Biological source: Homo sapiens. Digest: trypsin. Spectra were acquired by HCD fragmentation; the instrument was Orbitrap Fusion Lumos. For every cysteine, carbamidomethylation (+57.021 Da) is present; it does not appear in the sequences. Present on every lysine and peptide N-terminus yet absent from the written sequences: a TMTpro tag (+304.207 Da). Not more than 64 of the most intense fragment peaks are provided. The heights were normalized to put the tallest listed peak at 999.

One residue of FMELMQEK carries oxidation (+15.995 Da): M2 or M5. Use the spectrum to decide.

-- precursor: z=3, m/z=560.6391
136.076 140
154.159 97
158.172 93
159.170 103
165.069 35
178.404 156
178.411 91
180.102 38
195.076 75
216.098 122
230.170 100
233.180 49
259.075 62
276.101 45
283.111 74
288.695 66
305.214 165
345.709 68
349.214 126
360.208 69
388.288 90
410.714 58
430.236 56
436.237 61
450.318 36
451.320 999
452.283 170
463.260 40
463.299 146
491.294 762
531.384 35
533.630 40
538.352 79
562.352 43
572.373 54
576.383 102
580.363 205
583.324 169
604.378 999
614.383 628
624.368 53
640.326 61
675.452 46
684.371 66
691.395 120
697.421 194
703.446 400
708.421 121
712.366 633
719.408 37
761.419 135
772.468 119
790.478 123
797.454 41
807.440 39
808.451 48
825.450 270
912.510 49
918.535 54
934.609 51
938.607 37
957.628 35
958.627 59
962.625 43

The assignment to M5 agrees with b2 at 583.324, b3 at 712.366 and b4 at 825.450, while the assignment to M2 does not. The modification is placed on M5, which gives FMELM(ox)QEK.

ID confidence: high
Ions assigned:
mz,ion
451.320,y1
712.366,b3
825.450,b4
580.363,y2
452.283,b1
583.324,b2
305.214,intact tag
708.421,y3
691.395,y3-NH3
345.709,y3-H2O++
684.371,a3
562.352,y2-H2O
797.454,a4
807.440,b4-H2O